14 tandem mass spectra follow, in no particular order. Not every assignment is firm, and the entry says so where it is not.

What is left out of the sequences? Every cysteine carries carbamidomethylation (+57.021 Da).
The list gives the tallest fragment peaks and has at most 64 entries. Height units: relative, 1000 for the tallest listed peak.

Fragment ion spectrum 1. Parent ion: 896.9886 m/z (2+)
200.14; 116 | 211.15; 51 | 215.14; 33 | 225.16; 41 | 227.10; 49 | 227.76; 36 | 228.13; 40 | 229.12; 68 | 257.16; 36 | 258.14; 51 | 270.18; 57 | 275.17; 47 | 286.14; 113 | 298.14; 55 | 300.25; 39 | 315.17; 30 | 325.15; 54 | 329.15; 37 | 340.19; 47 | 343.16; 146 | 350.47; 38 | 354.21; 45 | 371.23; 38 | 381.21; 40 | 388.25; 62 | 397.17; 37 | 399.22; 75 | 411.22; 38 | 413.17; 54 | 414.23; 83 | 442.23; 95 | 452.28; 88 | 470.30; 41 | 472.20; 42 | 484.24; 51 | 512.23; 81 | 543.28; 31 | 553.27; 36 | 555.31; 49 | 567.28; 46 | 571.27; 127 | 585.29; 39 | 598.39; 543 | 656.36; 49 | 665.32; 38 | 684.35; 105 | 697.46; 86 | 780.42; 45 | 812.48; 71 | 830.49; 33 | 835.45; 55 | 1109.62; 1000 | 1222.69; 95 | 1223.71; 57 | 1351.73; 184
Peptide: GDLGVELPAEDVPILQK (prob. 0.99)
PTMs: none
Calculated mass: 1791.9618 Da
Error: +0.5 ppm
Protein match: Pyruvate kinase (pyk, A0ABT6F2E9)
Neutral mass: 1791.963 Da
Stretches of unproven order: G1-L3, P8-E10, P13-I14, Q16-K17
What each peak is: y10 at 1109.62, y5 at 598.39, b4 at 343.16, b6 at 571.27, b3 at 286.14, b7 at 684.35, y11 at 1222.69, b5 at 442.23, internal PILQ at 452.28, y6 at 697.46, a5 at 414.23, internal PAEDV at 512.23, internal LGVE at 399.22, y7 at 812.48, internal DL at 229.12, y3 at 388.25, internal LGV at 270.18, internal PAE at 298.14, internal PAED at 413.17, b4-H2O at 325.15, a3 at 258.14, y10++ at 555.31, a7 at 656.36, y2 at 275.17, internal ELPA at 411.22, y3-NH3 at 371.23, y2-H2O at 257.16, a6 at 543.28, a4 at 315.17

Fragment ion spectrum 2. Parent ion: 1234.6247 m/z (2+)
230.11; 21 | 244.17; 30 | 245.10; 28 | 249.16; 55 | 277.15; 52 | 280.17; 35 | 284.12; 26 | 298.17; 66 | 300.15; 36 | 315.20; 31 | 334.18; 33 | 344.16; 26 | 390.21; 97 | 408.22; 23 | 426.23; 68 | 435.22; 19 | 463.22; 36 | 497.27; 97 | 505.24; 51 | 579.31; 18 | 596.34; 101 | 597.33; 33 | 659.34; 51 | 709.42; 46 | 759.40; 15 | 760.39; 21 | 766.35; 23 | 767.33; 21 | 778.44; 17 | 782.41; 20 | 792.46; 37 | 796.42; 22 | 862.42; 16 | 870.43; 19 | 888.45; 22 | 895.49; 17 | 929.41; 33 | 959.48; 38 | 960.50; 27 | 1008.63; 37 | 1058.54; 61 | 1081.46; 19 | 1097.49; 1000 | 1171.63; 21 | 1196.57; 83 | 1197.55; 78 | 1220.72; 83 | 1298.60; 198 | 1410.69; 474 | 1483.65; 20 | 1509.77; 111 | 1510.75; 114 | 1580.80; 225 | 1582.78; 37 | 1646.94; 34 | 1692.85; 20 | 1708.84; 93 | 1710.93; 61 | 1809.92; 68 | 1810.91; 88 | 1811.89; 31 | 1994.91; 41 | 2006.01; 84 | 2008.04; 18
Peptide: YLGEPVTQAVITVPAYFNDSQR (prob. 0.99)
PTMs: none
Calculated mass: 2467.2383 Da
Error: -1.4 ppm
Protein match: Chaperone protein DnaK (dnaK, A0A2P7EEF9)
Neutral mass: 2467.235 Da
Stretches of unproven order: Y1-L2, P5-V6, P14-A15, F17-N18, S20-R22
What each peak is: y9 at 1097.49, y12 at 1410.69, y14 at 1580.80, y13 at 1509.77, internal PVTQAV at 596.34, y3 at 390.21, internal PVTQA at 497.27, y15 at 1708.84, y18 at 2006.01, y10 at 1196.57, internal PVTQ at 426.23, y16 at 1809.92, internal PVT at 298.17, b10 at 1058.54, a2 at 249.16, b2 at 277.15, y4 at 505.24, b6 at 659.34, b9 at 959.48, b4 at 463.22, internal PVT-H2O at 280.17, y7 at 929.41, b3 at 334.18, internal GEP at 284.12, y6 at 766.35, b8 at 888.45, b7 at 760.39, b11 at 1171.63, internal TQ at 230.11, y14-NH3++ at 782.41, b8-H2O at 870.43, a4 at 435.22

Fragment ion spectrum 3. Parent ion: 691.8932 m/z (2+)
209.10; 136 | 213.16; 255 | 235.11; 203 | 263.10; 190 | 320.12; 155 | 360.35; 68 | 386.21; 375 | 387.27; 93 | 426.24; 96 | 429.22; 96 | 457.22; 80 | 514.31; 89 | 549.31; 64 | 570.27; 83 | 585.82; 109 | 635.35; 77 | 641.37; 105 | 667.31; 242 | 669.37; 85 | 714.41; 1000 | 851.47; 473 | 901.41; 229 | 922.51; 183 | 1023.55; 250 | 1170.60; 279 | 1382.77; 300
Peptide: LVFTAHPTEIVR (prob. 0.99)
PTMs: none
Calculated mass: 1381.7718 Da
Error: +0.0 ppm
Neutral mass: 1381.772 Da
Stretches of unproven order: P7-E9, I10-R12
What each peak is: y6 at 714.41, y7 at 851.47, prec at 1382.77, y10 at 1170.60, b2 at 213.16, y9 at 1023.55, y8 at 922.51, internal AH at 209.10, y10++ at 585.82, a6 at 641.37, y7++ at 426.24, y3 at 387.27, b6 at 669.37, internal FTAH at 457.22, y11++ at 635.35

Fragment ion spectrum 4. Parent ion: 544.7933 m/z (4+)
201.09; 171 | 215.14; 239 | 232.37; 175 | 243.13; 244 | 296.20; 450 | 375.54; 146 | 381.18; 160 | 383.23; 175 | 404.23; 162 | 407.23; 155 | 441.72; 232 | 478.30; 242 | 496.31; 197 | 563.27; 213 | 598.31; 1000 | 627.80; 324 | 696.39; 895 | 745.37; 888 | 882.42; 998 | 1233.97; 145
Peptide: PVVSLAELLESGVHFGHQTR (prob. 0.99)
PTMs: none
Calculated mass: 2175.1437 Da
Error: +0.2 ppm
Protein match: Small ribosomal subunit protein uS2 (rpsB, B1XQQ1)
Neutral mass: 2175.144 Da
Stretches of unproven order: P1-V3, A6-E7, S11-V13, G16-H17, Q18-R20
What each peak is: y5 at 598.31, y7 at 882.42, b7 at 696.39, y6 at 745.37, b3 at 296.20, y11++ at 627.80, internal EL at 243.13, b5-H2O at 478.30, internal EL-CO at 215.14, y7++ at 441.72, y10++ at 563.27, b5 at 496.31, b4 at 383.23, internal AE at 201.09, y3 at 404.23

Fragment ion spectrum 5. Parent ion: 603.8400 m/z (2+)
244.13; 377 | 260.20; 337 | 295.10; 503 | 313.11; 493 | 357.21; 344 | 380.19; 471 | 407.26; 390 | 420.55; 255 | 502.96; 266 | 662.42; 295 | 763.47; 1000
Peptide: EGGSITAALFLK (prob. 0.90)
PTMs: none
Calculated mass: 1205.6656 Da
Error: -0.1 ppm
Protein match: Probable cytosol aminopeptidase (pepA, B1XK83)
Neutral mass: 1205.665 Da
Stretches of unproven order: E1-I5, A7-L9, L11-K12
What each peak is: y7 at 763.47, b4-H2O at 313.11, y3 at 407.26, internal TAA at 244.13, internal ITAA at 357.21, y2 at 260.20, y6 at 662.42

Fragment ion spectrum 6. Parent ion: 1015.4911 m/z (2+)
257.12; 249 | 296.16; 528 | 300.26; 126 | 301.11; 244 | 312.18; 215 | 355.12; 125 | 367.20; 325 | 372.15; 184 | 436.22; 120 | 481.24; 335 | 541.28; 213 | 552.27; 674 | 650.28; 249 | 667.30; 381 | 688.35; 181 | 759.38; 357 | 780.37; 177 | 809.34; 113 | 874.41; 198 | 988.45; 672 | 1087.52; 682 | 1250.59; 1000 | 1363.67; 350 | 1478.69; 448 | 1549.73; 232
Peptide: (pyro)-QLAANADIYVNDAFGTAHR (prob. 0.99)
PTMs: cyclisation to pyroglutamate on the N-terminus
Calculated mass: 2028.9654 Da
Error: +1.1 ppm
Protein match: Phosphoglycerate kinase (pgk, B1XNQ1)
Neutral mass: 2028.968 Da
Stretches of unproven order: Q1-A3, G15-A17, H18-R19
What each peak is: y11 at 1250.59, y10 at 1087.52, b6 at 552.27, y9 at 988.45, b3 at 296.16, y13 at 1478.69, b7 at 667.30, y7 at 759.38, y12 at 1363.67, b5 at 481.24, b4 at 367.20, b7-NH3 at 650.28, internal AAN at 257.12, internal NAD at 301.11, y14 at 1549.73, y2 at 312.18, y5 at 541.28, y8 at 874.41, internal ANAD at 372.15, y6 at 688.35

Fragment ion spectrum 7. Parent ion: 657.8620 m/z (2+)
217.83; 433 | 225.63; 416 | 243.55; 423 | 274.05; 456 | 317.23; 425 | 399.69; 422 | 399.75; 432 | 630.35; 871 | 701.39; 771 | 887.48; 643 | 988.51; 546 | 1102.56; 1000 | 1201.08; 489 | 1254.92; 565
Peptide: VINTWADILNR (prob. 0.50) / VINTWADIINR (prob. 0.25) / VLNTWADILNR (prob. 0.25)
These differ only by I and L, which have the same mass.
Neutral mass: 1313.709 Da
What each peak is, taking the likeliest candidate: y9 at 1102.56, y5 at 630.35, y6 at 701.39, y7 at 887.48, y8 at 988.51

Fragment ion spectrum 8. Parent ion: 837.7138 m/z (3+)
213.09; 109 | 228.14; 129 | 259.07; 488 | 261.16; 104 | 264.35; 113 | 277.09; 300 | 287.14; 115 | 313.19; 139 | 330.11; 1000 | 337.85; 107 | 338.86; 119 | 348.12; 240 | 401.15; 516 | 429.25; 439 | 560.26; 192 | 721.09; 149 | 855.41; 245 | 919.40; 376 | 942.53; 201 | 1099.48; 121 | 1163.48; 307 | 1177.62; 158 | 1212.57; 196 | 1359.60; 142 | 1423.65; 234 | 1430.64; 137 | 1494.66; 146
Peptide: EM(ox)AAAAGIANTAFIDEPFDHM(ox)TR (prob. 0.90)
PTMs: oxidation on M2 and oxidation on M21
Calculated mass: 2510.1206 Da
Error: -0.4 ppm
Protein match: Allophycocyanin subunit beta-18 (apcF, O68967)
Neutral mass: 2510.120 Da
Stretches of unproven order: E1-M2, A4-T11, F13-I14, D15-E16, P17-D19, H20-R23
What each peak is: b3-H2O at 330.11, b4-H2O at 401.15, b2-H2O at 259.07, y7 at 919.40, y9 at 1163.48, b2 at 277.09, y7-CH4SO at 855.41, b3 at 348.12, y11 at 1423.65, y10-CH4SO at 1212.57, y4 at 560.26, y12 at 1494.66, internal AAGI at 313.19, y9-CH4SO at 1099.48, internal ANT at 287.14, b2-CH4SO at 213.09, internal FI at 261.16

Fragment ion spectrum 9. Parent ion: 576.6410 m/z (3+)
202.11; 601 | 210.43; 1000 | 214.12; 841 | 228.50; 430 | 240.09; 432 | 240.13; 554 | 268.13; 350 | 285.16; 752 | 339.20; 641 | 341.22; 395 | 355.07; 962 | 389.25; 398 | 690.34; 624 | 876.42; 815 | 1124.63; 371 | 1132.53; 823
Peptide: ANVVVIGAQWGDEGKGK (prob. 0.90)
PTMs: none
Calculated mass: 1726.9002 Da
Error: +0.5 ppm
Neutral mass: 1726.901 Da
Stretches of unproven order: A1-V3, V4-I6, G7-Q9, G11-E13, G14-K17
What each peak is: y11 at 1132.53, y8 at 876.42, b3 at 285.16, y7 at 690.34, y4 at 389.25, internal VIGA at 341.22, b3-NH3 at 268.13

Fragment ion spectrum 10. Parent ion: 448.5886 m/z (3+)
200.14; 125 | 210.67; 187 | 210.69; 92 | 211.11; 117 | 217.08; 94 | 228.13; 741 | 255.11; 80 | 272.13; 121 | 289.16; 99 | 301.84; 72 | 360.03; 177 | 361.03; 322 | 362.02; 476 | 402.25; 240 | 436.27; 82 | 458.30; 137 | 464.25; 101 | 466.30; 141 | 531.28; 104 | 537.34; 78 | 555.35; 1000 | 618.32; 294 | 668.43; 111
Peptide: EIKIEISELNR (prob. 0.90)
PTMs: none
Calculated mass: 1342.7456 Da
Error: -1.2 ppm
Protein match: Keratin, type II cytoskeletal 2 epidermal (KRT2, P35908)
Neutral mass: 1342.744 Da
Stretches of unproven order: E1-I6, N10-R11
What each peak is: y5 at 618.32, y3 at 402.25, b4-H2O at 466.30, y2-NH3 at 272.13, y4 at 531.28, y2 at 289.16

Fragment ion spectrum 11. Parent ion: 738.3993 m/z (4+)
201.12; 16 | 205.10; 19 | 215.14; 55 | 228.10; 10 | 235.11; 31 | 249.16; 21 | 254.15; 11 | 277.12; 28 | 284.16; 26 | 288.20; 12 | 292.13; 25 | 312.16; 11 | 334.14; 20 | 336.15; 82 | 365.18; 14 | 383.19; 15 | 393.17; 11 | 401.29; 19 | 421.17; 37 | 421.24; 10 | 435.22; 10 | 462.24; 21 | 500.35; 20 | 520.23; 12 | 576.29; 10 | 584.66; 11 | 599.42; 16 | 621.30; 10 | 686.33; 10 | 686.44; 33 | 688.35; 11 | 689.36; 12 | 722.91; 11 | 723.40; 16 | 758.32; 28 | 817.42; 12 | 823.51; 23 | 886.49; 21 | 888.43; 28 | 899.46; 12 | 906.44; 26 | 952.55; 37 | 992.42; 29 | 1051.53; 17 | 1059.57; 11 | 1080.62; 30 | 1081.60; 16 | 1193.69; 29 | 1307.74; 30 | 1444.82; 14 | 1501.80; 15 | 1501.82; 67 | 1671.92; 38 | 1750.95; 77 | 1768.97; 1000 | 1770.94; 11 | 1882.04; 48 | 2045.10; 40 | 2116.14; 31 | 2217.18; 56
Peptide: LTSGFEVTAYIPGIGHNLQEHSVVLIR (prob. 0.99)
PTMs: none
Calculated mass: 2949.5712 Da
Error: -1.1 ppm
Neutral mass: 2949.568 Da
Stretches of unproven order: L1-T2, S3-V7, G13-I14, I26-R27
What each peak is: y16 at 1768.97, internal TAY at 336.15, y16-H2O at 1750.95, y13 at 1501.82, y20 at 2217.18, b2 at 215.14, y17 at 1882.04, y18 at 2045.10, y15 at 1671.92, internal SGFE at 421.17, y8 at 952.55, y6 at 686.44, y19 at 2116.14, internal AY at 235.11, y11 at 1307.74, y9 at 1080.62, y10 at 1193.69, b9-H2O at 888.43, b9 at 906.44, b3-H2O at 284.16, internal SGF at 292.13, y7 at 823.51, internal PGIGH at 462.24, internal GFE at 334.14, y4 at 500.35, internal GF at 205.10, y3 at 401.29, y5 at 599.42, internal VT at 201.12, y12 at 1444.82, y2 at 288.20, b8-H2O at 817.42, y12++ at 722.91, internal TSGF at 393.17, internal VTAY at 435.22

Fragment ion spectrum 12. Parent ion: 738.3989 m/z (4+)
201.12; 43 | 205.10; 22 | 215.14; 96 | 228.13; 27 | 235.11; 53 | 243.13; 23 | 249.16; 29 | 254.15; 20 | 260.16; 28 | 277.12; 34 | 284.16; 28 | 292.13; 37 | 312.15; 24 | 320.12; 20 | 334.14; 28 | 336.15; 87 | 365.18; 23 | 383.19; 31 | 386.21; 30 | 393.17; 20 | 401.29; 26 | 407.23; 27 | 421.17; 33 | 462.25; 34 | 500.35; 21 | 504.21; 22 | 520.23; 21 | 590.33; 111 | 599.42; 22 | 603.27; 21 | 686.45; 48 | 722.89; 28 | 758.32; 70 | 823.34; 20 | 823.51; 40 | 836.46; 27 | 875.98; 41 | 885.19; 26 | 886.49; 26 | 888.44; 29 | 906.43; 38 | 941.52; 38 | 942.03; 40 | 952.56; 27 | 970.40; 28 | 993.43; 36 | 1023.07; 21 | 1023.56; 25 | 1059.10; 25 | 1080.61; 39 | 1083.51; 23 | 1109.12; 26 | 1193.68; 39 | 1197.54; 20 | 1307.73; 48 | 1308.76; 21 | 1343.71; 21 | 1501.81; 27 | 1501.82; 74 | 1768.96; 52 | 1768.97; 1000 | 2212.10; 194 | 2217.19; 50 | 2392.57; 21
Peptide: LTSGFEVTAYIPGIGHNLQEHSVVLIR (prob. 0.99)
PTMs: none
Calculated mass: 2949.5712 Da
Error: -1.6 ppm
Neutral mass: 2949.566 Da
Stretches of unproven order: L1-T2, S3-V7, T8-A9, G13-I14, L25-R27
What each peak is: y16 at 1768.97, y16+++ at 590.33, b2 at 215.14, internal TAY at 336.15, y13 at 1501.82, internal AY at 235.11, y20 at 2217.19, y11 at 1307.73, y6 at 686.45, internal VT at 201.12, y16-H2O++ at 875.98, y7 at 823.51, y9 at 1080.61, y10 at 1193.68, y17++ at 941.52, internal SGF at 292.13, internal FE at 277.12, internal PGIGH at 462.25, internal SGFE at 421.17, b9-H2O at 888.44, y12++ at 722.89, b3-H2O at 284.16, internal GFE at 334.14, y15++ at 836.46, y8 at 952.56, internal NL at 228.13, y20++ at 1109.12, y3 at 401.29, y5 at 599.42, internal GF at 205.10, y18++ at 1023.07, y4 at 500.35, internal TSGF at 393.17

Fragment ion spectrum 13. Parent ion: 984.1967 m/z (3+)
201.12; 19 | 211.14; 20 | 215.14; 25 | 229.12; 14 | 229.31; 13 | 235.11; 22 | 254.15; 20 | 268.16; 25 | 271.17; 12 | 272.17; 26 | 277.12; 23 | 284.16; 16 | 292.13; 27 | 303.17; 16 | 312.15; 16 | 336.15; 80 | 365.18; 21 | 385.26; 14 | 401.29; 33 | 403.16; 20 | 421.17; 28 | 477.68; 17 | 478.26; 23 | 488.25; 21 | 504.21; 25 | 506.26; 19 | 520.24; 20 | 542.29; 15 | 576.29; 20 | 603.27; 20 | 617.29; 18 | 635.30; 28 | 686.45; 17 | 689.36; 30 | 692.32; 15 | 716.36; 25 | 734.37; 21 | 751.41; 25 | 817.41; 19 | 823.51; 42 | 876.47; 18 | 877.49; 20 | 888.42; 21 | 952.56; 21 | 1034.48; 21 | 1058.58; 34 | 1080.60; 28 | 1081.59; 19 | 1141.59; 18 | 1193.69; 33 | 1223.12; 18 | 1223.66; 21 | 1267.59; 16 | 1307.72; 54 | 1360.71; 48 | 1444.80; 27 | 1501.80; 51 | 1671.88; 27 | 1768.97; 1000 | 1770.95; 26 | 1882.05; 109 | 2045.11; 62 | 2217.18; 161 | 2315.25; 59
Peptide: LTSGFEVTAYIPGIGHNLQEHSVVLIR (prob. 0.99)
PTMs: none
Calculated mass: 2949.5712 Da
Error: -1.0 ppm
Neutral mass: 2949.568 Da
Stretches of unproven order: L1-T2, S3-F5, P12-I14, S22-V24, L25-R27
What each peak is: y16 at 1768.97, y20 at 2217.18, y17 at 1882.05, internal TAY at 336.15, y18 at 2045.11, y11 at 1307.72, y13 at 1501.80, y7 at 823.51, y19++ at 1058.58, y3 at 401.29, y10 at 1193.69, internal SGFE at 421.17, b6 at 635.30, y9 at 1080.60, y12 at 1444.80, internal SGF at 292.13, b7-H2O at 716.36, internal IPG at 268.16, y13++ at 751.41, b2 at 215.14, a5 at 478.26, internal FE at 277.12, internal AY at 235.11, b7 at 734.37, b5-H2O at 488.25, y8 at 952.56, b9-H2O at 888.42, internal PGIGHN at 576.29, internal IP at 211.14, internal VT at 201.12, b5 at 506.26, b8-H2O at 817.41, y16-NH3++ at 876.47, b6-H2O at 617.29, y6 at 686.45, b3-H2O at 284.16, internal EV at 229.12, y2-NH3 at 271.17

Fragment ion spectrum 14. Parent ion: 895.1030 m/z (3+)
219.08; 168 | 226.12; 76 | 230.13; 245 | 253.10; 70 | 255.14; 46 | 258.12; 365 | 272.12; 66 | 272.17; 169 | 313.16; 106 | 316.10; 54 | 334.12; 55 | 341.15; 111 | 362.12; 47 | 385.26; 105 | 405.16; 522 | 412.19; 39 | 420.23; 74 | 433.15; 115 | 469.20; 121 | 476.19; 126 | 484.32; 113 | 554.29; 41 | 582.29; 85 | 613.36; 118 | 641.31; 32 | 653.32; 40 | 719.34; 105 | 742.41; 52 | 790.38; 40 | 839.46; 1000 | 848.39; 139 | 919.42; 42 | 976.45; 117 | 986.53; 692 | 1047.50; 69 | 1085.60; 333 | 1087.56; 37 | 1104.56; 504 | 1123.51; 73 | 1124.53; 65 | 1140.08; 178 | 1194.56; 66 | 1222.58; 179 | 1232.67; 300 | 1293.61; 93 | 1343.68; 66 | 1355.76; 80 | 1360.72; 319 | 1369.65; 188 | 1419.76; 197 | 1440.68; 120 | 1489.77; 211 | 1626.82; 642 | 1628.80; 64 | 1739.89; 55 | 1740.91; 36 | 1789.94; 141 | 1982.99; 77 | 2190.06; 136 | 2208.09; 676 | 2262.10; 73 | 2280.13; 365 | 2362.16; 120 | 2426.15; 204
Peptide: AWM(ox)APQDQIHEQFVFPEEVLPR (prob. 0.99)
PTMs: oxidation on M3
Calculated mass: 2682.2901 Da
Error: -1.1 ppm
Protein match: Photosystem II D2 protein (psbD1, P20898)
Neutral mass: 2682.287 Da
Stretches of unproven order: A1-W2, P5-Q6, D7-I9, P21-R22
What each peak is: y7 at 839.46, y8 at 986.53, y18 at 2208.09, y13 at 1626.82, b3 at 405.16, y18++ at 1104.56, b2 at 258.12, y9 at 1085.60, y11 at 1360.72, y10 at 1232.67, a2 at 230.13, y12 at 1489.77, y19++ at 1140.08, y2 at 272.17, internal M(ox)A at 219.08, b4 at 476.19, internal PQDQ at 469.20, y20-CH4SO at 2362.16, y5 at 613.36, y4 at 484.32, internal PQDQIH at 719.34, y3 at 385.26, internal PQDQI at 582.29, y16 at 1982.99, internal PQ at 226.12, y7++ at 420.23, y19-NH3 at 2262.10, y11-NH3 at 1343.68, internal WM(ox) at 334.12, y6 at 742.41, y2-NH3 at 255.14, b4-CH4SO at 412.19

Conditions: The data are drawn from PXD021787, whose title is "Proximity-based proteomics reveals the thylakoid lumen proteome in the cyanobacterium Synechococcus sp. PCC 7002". Species in the dataset: Synechococcus sp. and Picosynechococcus sp. PCC 7002. APEX2 proximity labelling was used to map the thylakoid lumen proteome of the cyanobacterium Synechococcus sp. PCC 7002. Biotinylated proteins from cells expressing lumen-targeted PsbU-APEX2 were compared with those from cells expressing cytoplasmic GFP-APEX2 (two independent samples each) by label-free proteomics. enzyme=trypsin. Mass spectrometer: Q Exactive HF-X. Charge deconvolution was applied to those fragments whose charge was readable.